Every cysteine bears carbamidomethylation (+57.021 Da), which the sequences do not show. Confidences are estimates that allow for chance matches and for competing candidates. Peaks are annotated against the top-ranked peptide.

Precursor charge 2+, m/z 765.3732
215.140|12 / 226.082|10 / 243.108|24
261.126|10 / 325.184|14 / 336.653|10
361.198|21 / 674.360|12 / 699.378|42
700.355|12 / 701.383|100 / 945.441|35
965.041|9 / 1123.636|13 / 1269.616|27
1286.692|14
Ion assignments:
361.20  y2
945.44  y8
1269.62  y11
261.13  b2
Top hit: IM[+15.9949]PVQPATAEDWR, probability 0.90
Modified residues: oxidation on M2 | Calculated monoisotopic mass: 1528.7344 Da | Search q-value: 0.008 | Source protein: Gamma-glutamyl phosphate reductase (proA, B1XLA4)

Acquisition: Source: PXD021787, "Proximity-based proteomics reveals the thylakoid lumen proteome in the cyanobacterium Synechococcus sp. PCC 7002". The study's record names Synechococcus sp. and Picosynechococcus sp. PCC 7002. Experimental condition: strain: PCC 7002; material: cells; medium: A+ medium, 37 °C, continuous light; treatment: biotin-phenol 2.5 mM 30 min then H2O2 10 mM 1 min (APEX2 labelling); extract: streptavidin enrichment of biotinylated proteins, on-bead trypsin digest. Proteolytic enzyme: trypsin. Mass spectrometer used: Q Exactive HF-X. Processing: isotope clusters collapsed and converted to charge 1; other peaks left as measured.